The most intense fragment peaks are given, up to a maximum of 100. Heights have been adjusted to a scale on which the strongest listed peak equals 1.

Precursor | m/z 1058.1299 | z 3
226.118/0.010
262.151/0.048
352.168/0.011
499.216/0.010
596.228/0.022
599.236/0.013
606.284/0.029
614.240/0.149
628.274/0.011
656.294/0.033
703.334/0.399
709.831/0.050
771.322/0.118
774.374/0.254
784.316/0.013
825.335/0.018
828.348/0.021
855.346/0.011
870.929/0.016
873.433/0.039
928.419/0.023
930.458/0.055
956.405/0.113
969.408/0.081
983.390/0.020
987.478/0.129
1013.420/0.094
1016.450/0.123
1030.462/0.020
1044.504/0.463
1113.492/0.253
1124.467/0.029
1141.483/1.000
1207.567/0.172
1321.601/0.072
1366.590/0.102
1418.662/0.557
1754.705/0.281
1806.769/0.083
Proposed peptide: TAPRDDDGQGQPQGSEDPNYGGGVAPGTADSR [99%]
Chemical formula: C127H194N42O54; Bonds covered: 18 of 31; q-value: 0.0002; From protein: non-specific serine/threonine protein kinase (PPAR00522_LOCUS7759, A0A7S0UWP0); Residues the ladder does not order: T1-D6, P12-Q13, G14-D17, G27-D30, S31-R32
What each peak is: int. QP at 226.118, y2 at 262.151, y7²⁺ at 352.168, int. PQGSE at 499.216, int. PRDDD at 599.236, y6 at 606.284, int. PQGSED at 614.240, b6 at 656.294, y7 at 703.334, y15²⁺ at 709.831, b7 at 771.322, y8 at 774.374, b8 at 828.348, y9 at 873.433, y10 at 930.458, b9 at 956.405, b19²⁺ at 983.390, y11 at 987.478, b10 at 1013.420, y21²⁺ at 1016.450, y12 at 1044.504, a11 at 1113.492, b11-NH3 at 1124.467, b11 at 1141.483, y13 at 1207.567, y14 at 1321.601, b13 at 1366.590, y15 at 1418.662, b17 at 1754.705, y19 at 1806.769

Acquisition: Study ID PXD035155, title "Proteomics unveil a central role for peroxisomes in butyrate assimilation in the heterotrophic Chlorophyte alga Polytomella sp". In terms of species, the sample is from Polytomella sp. SAG 198.80. Recorded for this sample: strain: SAG 198.80; material: cells; medium: HBP medium with butyrate (1 gC/L); time: exponential growth phase. Proteolysis was carried out with trypsin. The mass spectrometer used for acquisition was Q Exactive HF.